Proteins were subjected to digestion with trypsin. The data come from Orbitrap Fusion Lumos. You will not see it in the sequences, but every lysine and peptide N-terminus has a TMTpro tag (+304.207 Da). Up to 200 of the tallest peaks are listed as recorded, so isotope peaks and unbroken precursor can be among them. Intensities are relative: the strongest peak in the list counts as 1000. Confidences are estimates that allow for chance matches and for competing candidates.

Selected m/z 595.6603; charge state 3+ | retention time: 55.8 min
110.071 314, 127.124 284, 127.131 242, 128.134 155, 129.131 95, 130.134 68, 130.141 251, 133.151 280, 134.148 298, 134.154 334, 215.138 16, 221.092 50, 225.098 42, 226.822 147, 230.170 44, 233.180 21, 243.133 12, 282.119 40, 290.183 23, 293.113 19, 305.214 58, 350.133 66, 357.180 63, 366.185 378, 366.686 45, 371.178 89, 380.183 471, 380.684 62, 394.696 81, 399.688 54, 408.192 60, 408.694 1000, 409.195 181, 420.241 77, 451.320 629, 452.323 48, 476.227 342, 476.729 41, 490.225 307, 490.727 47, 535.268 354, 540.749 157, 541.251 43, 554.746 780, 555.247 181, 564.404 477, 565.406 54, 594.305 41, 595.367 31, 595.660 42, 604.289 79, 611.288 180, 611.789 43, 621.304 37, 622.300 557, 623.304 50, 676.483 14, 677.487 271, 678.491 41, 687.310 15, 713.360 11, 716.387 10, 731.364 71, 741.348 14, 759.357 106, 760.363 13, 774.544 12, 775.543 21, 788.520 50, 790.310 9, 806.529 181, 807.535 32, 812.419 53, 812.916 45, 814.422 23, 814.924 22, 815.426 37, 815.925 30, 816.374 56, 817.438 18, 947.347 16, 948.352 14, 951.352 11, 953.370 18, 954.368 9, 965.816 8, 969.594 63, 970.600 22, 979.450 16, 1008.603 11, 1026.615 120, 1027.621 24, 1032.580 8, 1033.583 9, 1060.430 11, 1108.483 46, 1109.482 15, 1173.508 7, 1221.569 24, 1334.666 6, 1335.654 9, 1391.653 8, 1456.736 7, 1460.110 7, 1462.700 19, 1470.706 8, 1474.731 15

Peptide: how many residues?
Residue count: 10.

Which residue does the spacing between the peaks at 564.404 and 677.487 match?
Observed 113.083, residue mass 113.084, matched to leucine or isoleucine (L/I).

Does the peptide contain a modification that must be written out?
None to report.

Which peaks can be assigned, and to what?
451.320 [y_1] | 564.404 [y_2] | 677.487 [y_3] | 806.529 [y_4] | 969.594 [y_5] | 1026.615 [y_6] | 420.241 [b_1] | 535.268 [b_2] | 622.300 [b_3] | 759.357 [b_4] | 380.183 [b_4^2] | 816.374 [b_5] | 408.694 [b_5^2] | 979.450 [b_6] | 490.225 [b_6^2] | 1108.483 [b_7] | 554.746 [b_7^2] | 1221.569 [b_8] | 611.288 [b_8^2] | 788.520 [y_4-H2O] | 1008.603 [y_6-H2O] | 604.289 [b_3-H2O] | 741.348 [b_4-H2O] | 371.178 [b_4-H2O^2] | 399.688 [b_5-H2O^2] | 731.364 [a_4] | 595.660 [parent^3] | 215.138 [internal EL-CO] | 221.092 [internal GY] | 225.098 [internal SH] | 243.133 [internal EL] | 282.119 [internal SHG] | 293.113 [internal YE] | 350.133 [internal GYE] | 110.071 [imm. H] | 305.214 [cleaved tag] | 127.124 [reporter] | 127.131 [reporter] | 128.134 [reporter] | 129.131 [reporter] | 130.134 [reporter] | 130.141 [reporter] | 133.151 [reporter] | 134.148 [reporter] | 134.154 [reporter] | 380.684 [b_4^2 iso1] | 409.195 [b_5^2 iso1] | 452.323 [y_1 iso1] | 490.727 [b_6^2 iso1] | 555.247 [b_7^2 iso1] | 565.406 [y_2 iso1] | 611.789 [b_8^2 iso1] | 623.304 [b_3 iso1] | 678.491 [y_3 iso1] | 760.363 [b_4 iso1] | 807.535 [y_4 iso1] | 970.600 [y_5 iso1] | 1027.621 [y_6 iso1] | 1109.482 [b_7 iso1]

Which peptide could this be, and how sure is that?
DDSHGYELIK - 0.99

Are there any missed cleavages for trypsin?
Zero.